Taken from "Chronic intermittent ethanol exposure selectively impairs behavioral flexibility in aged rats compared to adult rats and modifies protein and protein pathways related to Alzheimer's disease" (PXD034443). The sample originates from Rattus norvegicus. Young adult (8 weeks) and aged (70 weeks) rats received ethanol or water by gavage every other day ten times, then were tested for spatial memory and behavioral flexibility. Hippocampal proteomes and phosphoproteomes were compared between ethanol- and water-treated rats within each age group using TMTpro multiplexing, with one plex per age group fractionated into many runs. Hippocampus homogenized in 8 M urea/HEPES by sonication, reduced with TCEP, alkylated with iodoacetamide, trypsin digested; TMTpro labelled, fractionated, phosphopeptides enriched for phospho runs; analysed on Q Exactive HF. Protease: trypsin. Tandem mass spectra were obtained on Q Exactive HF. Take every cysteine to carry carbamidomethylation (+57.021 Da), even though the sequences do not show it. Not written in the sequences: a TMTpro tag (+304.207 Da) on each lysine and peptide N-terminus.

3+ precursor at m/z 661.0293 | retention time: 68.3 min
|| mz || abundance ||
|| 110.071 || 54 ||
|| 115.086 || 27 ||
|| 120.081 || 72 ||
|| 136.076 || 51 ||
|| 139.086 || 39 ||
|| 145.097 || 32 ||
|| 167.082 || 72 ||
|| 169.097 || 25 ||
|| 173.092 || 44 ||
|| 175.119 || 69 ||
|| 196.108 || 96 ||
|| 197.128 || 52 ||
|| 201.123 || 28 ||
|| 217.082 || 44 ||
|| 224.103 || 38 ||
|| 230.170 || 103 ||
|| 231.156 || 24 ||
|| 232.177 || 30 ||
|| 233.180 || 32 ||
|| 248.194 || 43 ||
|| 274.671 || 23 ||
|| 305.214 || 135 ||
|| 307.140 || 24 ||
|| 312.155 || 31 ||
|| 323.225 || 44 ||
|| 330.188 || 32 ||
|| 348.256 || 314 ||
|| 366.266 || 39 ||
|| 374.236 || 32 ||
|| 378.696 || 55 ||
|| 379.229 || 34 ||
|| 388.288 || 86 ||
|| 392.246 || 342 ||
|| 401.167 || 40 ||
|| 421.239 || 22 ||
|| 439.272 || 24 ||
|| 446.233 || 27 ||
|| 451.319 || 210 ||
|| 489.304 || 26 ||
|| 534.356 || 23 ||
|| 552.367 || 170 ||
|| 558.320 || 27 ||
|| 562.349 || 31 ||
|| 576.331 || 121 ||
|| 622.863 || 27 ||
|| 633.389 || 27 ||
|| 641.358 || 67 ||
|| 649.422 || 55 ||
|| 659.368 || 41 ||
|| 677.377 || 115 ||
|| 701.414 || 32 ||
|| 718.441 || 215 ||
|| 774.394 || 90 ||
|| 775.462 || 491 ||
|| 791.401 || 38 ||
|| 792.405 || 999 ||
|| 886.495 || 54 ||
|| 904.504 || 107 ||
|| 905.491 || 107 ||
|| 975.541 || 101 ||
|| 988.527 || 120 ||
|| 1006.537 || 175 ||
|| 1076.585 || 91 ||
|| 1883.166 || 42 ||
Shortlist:
- SPSTDITAEGS[-18.0106]PTK [0.90]
Formula: C73[13C]14H143N17[15N]4O30; Theoretical neutral mass: 1980.0661 Da; Precursor mass error: -0.0 ppm; Explained intensity: 71%; From protein: Potassium voltage-gated channel subfamily Q member 5 (Kcnq5, F1LY25); Species: Rattus norvegicus; Neutral mass: 1980.066 Da; Order not fixed by the main ion series: none
Peak assignments:
ion	m/z
y(1)	451.319
y(2)	552.367
y(3)	649.422
y(4)	718.441
y(5)	775.462
y(6)	904.504
y(7)	975.541
y(8)	1076.585
b(1)	392.246
b(2)	489.304
b(3)	576.331
b(4)	677.377
b(5)	792.405
b(6)	905.491
b(7)	1006.537
y(2)-H2O	534.356
y(4)-NH3	701.414
y(5)-H2O++	379.229
y(6)-H2O	886.495
b(3)-H2O	558.320
b(4)-H2O	659.368
b(5)-H2O	774.394
b(7)-H2O	988.527
internal-S[-18.0106]P-CO	139.086
internal-TA-CO	145.097
internal-S[-18.0106]P	167.082
internal-TA	173.092
internal-TD	217.082
internal-GS[-18.0106]P	224.103
internal-PSTD	401.167
tag ion	305.214